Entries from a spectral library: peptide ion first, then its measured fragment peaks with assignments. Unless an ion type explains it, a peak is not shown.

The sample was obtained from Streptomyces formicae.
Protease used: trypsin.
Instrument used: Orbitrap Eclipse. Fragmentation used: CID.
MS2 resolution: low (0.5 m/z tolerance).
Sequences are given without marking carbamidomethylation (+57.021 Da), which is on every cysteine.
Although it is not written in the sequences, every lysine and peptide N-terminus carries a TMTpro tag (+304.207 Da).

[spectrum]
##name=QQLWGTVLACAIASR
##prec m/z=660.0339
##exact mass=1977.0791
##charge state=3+
262.12:0.33 y2
315.18:0.08 y3-H2O
333.20:0.44 y3
431.20:0.08 y8++
446.25:0.22 y4
517.25:0.13 y5
550.32:0.73 b7-H2O++
559.37:0.38 b7++
559.97:0.42 y11++
615.84:0.56 b8++
674.44:0.27 b3
675.42:0.08 b3 isotope
677.35:0.31 y6
678.33:0.17 y6 isotope
722.45:0.07 b10-H2O++
731.42:0.17 b10++
748.39:0.40 y7
749.34:0.23 y7 isotope
767.32:0.39 b11++
823.95:1.00 b12++
843.49:0.10 b4-NH3 or y8-H2O
858.95:0.37 b13++
861.48:0.60 y8
862.46:0.36 y8 isotope
902.91:0.16 b14++
1001.50:0.06 b6-NH3
1118.58:0.09 y11
Estimated probability: 99%

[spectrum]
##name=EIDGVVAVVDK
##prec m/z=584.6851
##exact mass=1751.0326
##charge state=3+
418.19:0.02 y5++
451.31:0.19 y1
494.83:0.67 b7++
544.38:1.00 b8++
548.33:0.04 y2-H2O
549.43:0.01 y2-H2O isotope
566.37:0.53 y2
567.30:0.09 y2 isotope
593.89:0.16 b9++
647.41:0.04 y3-H2O
665.47:0.29 y3
666.44:0.06 y3 isotope
764.47:0.05 y4
818.44:0.04 b5
819.37:0.01 b5 isotope
835.55:0.01 y5
917.52:0.04 b6
918.49:0.01 b6 isotope
988.59:0.06 b7
989.53:0.03 b7 isotope
Estimated probability: 99%